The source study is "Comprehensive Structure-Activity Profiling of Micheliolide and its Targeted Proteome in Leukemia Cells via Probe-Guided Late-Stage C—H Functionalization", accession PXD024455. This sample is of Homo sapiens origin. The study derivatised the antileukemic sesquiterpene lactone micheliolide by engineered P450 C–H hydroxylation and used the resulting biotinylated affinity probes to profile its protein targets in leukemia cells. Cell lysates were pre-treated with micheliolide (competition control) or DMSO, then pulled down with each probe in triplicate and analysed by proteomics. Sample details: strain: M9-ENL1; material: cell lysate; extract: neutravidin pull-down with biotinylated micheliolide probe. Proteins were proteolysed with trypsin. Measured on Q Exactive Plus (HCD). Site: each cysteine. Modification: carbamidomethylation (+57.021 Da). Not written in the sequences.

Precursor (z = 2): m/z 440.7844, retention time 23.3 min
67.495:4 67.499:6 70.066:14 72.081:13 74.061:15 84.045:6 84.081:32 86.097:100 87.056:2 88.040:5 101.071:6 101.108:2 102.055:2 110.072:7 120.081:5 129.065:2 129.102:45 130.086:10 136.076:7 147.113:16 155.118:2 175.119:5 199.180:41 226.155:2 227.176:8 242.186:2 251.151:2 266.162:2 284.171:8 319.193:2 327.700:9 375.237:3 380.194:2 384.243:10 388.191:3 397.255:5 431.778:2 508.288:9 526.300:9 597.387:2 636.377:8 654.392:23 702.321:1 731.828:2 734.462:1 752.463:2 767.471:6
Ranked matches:
1. LLKELHK - 0.99
Calculated monoisotopic mass: 879.5542 Da
Error: +0.1 ppm
Intensity explained: 79%
Backbone bonds with an ion: 6 of 6
Precursor neutral mass: 879.554 Da
Residues the ladder does not order: none
Marked peaks: {"147.113": "y1+ +K", "284.171": "y2+ +H", "397.255": "y3+ +L", "526.300": "y4+ +E", "654.392": "y5+ +K", "327.700": "y5++", "767.471": "y6+ +L", "384.243": "y6++", "227.176": "b2+ +LL", "597.387": "b5+ +KEL", "734.462": "b6+ +H", "129.102": "y1-H2O+", "130.086": "y1-NH3+", "266.162": "y2-H2O+", "508.288": "y4-H2O+", "636.377": "y5-H2O+", "375.237": "y6-H2O++", "199.180": "a2+", "431.778": "precursor-H2O++", "242.186": "internal LK", "251.151": "internal LH", "380.194": "internal ELH", "84.045": "imm. E-H2O", "84.081": "imm. K-NH3", "86.097": "imm. L/I", "101.108": "imm. K", "102.055": "imm. E", "110.072": "imm. H"}